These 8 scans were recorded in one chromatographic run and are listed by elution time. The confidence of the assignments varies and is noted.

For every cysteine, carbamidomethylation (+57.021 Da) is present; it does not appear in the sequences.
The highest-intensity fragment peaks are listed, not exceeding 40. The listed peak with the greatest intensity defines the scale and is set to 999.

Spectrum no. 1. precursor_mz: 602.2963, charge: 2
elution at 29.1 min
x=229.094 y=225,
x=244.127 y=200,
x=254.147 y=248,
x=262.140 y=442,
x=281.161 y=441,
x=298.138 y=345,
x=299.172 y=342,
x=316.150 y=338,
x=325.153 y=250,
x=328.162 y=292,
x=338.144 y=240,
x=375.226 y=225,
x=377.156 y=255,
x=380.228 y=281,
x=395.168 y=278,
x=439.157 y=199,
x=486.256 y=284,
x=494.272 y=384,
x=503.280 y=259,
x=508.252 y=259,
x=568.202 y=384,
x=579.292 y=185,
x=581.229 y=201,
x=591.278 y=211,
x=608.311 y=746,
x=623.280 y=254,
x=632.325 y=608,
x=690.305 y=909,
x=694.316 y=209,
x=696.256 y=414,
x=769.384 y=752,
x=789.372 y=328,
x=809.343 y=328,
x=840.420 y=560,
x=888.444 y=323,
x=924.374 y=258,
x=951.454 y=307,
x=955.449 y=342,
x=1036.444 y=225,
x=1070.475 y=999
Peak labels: 690.305 y6+, 789.372 y7+ +V, 888.444 y8+ +V, 316.150 b3+ +DTV, 298.138 b3-H2O+
Possible peptides:
1. DTVVVPESSDR [strong]
Chemical formula: C49H82N14O21
Precursor mass error: +0.1 ppm
Neutral mass: 1202.578 Da

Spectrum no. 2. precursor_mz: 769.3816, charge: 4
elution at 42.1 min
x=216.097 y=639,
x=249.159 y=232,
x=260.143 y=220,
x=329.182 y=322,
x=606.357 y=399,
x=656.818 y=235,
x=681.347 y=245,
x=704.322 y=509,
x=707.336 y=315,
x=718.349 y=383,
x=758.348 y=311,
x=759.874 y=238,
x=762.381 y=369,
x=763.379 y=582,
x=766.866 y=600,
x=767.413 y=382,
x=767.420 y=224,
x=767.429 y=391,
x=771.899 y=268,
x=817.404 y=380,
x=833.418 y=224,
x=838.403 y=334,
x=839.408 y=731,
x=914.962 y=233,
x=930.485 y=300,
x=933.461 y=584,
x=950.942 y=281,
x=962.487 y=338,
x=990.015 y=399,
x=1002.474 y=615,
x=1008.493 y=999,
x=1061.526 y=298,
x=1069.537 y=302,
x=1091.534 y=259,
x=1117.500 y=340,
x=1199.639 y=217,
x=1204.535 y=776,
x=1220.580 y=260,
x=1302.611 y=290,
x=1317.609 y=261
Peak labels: 1069.537 y9+, 707.336 y12++ +NTE, 950.942 y16++, 933.461 y25+++, 1091.534 y19-H2O++, 249.159 a2+
Possible peptides:
1. YITQSGKPTVVDQMLNTEVTTNQHVDR [weak]
Neutral mass: 3073.497 Da

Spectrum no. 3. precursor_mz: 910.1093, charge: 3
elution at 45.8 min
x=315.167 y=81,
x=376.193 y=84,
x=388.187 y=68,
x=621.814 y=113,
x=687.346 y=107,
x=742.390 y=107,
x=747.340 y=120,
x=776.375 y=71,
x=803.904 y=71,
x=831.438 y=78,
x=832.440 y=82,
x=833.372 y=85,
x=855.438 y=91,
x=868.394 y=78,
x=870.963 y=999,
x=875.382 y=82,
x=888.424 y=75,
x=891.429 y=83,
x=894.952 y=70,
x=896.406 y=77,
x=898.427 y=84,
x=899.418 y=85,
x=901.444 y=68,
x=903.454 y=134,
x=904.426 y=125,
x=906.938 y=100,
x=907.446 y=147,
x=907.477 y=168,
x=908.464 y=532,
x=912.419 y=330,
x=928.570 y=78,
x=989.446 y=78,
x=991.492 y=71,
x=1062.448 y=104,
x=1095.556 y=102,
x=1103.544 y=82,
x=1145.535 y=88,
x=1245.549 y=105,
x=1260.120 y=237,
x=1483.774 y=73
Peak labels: 376.193 y3+ +SNR, 747.340 y6+ +QNE, 875.382 y7+ +Q, 989.446 y8+ +N, 1245.549 y10+ +QQ, 1095.556 b10+, 621.814 b11++ +F, 1483.774 b13+ +LQ, 742.390 b13++, 991.492 b17++, 1103.544 b19-H2O++, 904.426 parent-NH3+++, 315.167 internal-VQS
Possible peptides:
1. AVQSPHFLSQFLQQQNQQNESNR [strong]
Chemical formula: C116H178N38O39
Precursor mass error: -1.9 ppm
Neutral mass: 2727.306 Da

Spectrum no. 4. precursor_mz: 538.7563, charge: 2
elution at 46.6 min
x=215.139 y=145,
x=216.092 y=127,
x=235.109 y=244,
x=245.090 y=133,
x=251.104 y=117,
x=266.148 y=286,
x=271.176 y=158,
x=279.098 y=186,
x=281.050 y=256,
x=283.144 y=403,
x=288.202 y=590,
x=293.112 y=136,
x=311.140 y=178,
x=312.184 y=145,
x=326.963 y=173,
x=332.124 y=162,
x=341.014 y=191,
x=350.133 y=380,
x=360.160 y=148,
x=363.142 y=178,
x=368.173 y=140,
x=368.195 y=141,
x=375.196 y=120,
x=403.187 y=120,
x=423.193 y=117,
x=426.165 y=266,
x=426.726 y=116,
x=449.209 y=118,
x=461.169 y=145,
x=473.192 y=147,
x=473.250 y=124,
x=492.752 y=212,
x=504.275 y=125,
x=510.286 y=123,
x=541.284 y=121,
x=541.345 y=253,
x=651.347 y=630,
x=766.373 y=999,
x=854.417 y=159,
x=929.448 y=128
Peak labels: 288.202 y2+ +IR, 504.275 y4+ +SE, 651.347 y5+ +F, 766.373 y6+ +D, 929.448 y7+ +Y, 311.140 b2+ +FY, 426.165 b3+ +D, 271.176 y2-NH3+, 283.144 a2+, 235.109 internal-FS, 251.104 internal-YD-CO, 279.098 internal-YD, 332.124 internal-DFS-H2O, 350.133 internal-DFS
Possible peptides:
1. FYDFSEIR [very strong]
Chemical formula: C51H69N11O15
Precursor mass error: +0.5 ppm
Neutral mass: 1075.498 Da

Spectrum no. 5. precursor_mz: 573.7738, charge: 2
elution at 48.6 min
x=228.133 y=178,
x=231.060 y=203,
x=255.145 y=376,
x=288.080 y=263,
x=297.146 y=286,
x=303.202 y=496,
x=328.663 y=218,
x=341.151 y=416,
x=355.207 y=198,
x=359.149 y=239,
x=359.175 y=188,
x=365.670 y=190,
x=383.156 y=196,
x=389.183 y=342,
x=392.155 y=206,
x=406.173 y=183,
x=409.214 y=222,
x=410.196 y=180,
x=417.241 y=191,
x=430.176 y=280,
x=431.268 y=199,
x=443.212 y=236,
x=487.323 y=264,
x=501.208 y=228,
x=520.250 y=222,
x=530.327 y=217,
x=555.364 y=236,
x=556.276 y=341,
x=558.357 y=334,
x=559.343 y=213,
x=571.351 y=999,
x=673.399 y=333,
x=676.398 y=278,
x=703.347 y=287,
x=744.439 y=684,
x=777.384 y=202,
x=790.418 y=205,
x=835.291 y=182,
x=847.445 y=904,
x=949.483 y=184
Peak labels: 303.202 y3+ +GVK, 487.323 y5+ +AI, 558.357 y6+ +A, 744.439 y7+ +W, 231.060 b2+ +DD, 288.080 b3+ +G
Possible peptides:
1. DDGDWAAIGVK [very strong]
Chemical formula: C50H75N13O18
Precursor mass error: -2.0 ppm
Neutral mass: 1145.533 Da

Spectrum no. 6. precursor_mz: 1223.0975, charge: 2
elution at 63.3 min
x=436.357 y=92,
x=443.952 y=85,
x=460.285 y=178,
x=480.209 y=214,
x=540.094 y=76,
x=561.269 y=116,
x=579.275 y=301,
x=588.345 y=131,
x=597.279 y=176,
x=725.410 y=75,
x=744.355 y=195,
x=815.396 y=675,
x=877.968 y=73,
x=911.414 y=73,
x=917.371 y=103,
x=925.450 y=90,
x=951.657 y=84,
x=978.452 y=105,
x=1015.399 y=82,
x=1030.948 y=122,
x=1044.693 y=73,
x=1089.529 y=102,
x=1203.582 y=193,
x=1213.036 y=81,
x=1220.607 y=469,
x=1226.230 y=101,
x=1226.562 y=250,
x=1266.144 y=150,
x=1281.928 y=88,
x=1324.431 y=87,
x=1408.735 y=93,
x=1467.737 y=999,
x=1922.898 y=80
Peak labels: 460.285 y4+, 588.345 y5+ +Q, 725.410 y6+ +H, 1467.737 y14+, 1089.529 y20++, 597.279 b6+, 744.355 b7+ +F, 815.396 b8+ +A, 978.452 b9+ +Y, 480.209 b5-H2O+, 579.275 b6-H2O+
Possible peptides:
1. [-17.0265]-QGVETVFAYPGGASMEIHQALTR [strong]
Chemical formula: C108H165N29O34S
Precursor mass error: +0.4 ppm
Neutral mass: 2444.180 Da

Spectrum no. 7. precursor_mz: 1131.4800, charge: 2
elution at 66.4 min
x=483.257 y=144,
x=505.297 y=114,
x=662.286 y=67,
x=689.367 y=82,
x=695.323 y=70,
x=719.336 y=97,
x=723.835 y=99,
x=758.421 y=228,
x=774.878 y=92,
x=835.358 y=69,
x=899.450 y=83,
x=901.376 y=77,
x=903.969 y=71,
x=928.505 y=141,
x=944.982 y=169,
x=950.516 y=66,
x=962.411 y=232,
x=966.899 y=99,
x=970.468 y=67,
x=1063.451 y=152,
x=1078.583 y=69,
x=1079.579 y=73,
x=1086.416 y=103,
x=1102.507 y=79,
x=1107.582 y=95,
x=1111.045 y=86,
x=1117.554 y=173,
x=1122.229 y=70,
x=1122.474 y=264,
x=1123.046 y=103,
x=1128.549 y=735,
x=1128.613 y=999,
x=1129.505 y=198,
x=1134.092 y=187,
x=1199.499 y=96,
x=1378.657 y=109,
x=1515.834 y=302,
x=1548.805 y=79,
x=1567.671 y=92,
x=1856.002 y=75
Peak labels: 719.336 y6+, 962.411 y8+ +QD, 1063.451 y9+ +T, 1567.671 y13+, 901.376 y15++ +SM[+15.9949], 966.899 y16++ +M, 1086.416 b9+, 1199.499 b10+ +L, 1122.474 parent-H2O++
Possible peptides:
1. TDIMSM[+15.9949]FEDLTQDDQDSVR [moderate]
2. TDIM[+15.9949]SMFEDLTQDDQDSVR [very weak]
Neutral mass: 2260.945 Da

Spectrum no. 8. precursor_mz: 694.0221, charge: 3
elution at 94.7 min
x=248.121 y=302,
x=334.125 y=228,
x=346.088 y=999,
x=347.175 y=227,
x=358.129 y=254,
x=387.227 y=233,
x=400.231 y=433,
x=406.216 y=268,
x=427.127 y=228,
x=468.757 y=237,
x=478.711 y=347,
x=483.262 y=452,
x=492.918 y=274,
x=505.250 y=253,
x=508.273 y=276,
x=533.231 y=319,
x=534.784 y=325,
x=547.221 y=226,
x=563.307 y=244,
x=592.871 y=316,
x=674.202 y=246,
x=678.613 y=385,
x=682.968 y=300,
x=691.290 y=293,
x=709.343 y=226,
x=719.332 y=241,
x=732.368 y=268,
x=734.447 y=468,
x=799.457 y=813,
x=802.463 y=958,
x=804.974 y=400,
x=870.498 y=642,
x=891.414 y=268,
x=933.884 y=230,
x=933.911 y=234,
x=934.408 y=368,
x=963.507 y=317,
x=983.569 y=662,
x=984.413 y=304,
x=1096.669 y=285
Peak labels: 799.457 y7+, 400.231 y7++, 870.498 y8+ +A, 983.569 y9+ +L, 1096.669 y10+ +I, 802.463 y15++, 346.088 b3+ +DDD, 984.413 b9+, 508.273 internal-PPIEA
Possible peptides:
1. DDDMPPIEAILAPLEAELK [strong]
Chemical formula: C92H150N20O32S
Precursor mass error: -0.0 ppm
Neutral mass: 2079.044 Da

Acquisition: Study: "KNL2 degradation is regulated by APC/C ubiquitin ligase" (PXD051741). Sample organism: Arabidopsis thaliana. Conditions of this sample: extract: IgG bead affinity purification, in-gel tryptic digest. The protein sample was treated with trypsin for digestion. Instrument of acquisition: maXis.